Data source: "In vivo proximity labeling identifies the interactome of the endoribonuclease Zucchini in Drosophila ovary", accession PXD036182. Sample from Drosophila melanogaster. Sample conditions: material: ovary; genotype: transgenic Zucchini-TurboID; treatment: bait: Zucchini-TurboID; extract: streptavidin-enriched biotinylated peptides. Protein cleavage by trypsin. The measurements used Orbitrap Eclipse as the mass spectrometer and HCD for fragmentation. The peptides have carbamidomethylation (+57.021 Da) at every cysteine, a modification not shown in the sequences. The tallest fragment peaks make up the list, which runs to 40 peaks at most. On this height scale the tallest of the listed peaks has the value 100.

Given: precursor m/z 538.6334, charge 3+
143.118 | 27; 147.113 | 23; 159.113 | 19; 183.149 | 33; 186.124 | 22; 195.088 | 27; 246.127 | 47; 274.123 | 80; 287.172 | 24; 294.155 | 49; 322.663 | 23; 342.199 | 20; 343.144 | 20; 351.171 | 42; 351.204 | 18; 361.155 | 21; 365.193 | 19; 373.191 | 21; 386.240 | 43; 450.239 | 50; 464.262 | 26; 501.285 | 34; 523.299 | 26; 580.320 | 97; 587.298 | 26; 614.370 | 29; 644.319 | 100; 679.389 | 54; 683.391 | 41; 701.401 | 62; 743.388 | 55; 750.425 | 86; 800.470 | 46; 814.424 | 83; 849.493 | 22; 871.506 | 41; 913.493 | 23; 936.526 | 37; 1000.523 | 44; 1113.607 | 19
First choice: KVLCLSVAVGHVGM[+15.9949]K (99%)
Molecular formula: C70H124N20O19S2 | Monoisotopic mass: 1612.8793 Da | Share of listed intensity explained: 92% | Backbone bonds with an ion: 10 of 14 | Protein: Large ribosomal subunit protein uL1 (RpL10Ab, Q9VTP4) | Protein positions: 161-175 | Taxon: Drosophila melanogaster | Measured neutral mass: 1612.878 Da | Residues whose order the peaks leave open: K1-C4, G13-M14
Fragment ions: y6 at 644.319; y6-64 at 580.320; y8-64 at 750.425; y8 at 814.424; internal-LC at 274.123; b6 at 701.401; y7 at 743.388; y7-64 at 679.389; y4 at 450.239; y5^2 at 294.155; internal-LC-28 at 246.127; b7 at 800.470; y10 at 1000.523; y4-64 at 386.240; y3 at 351.171; b8 at 871.506; b6-18 at 683.391; y10-64 at 936.526; b4 at 501.285; b5 at 614.370; internal-GH at 195.088; y5-64 at 523.299; y5 at 587.298; y3-64 at 287.172; y1 at 147.113; y9 at 913.493; y6^2 at 322.663; y9-64 at 849.493; internal-VLC at 373.191; internal-CLS at 361.155; internal-CLS-18 at 343.144; b6-18^2 at 342.199; internal-AVGH at 365.193; y11 at 1113.607; b6^2 at 351.204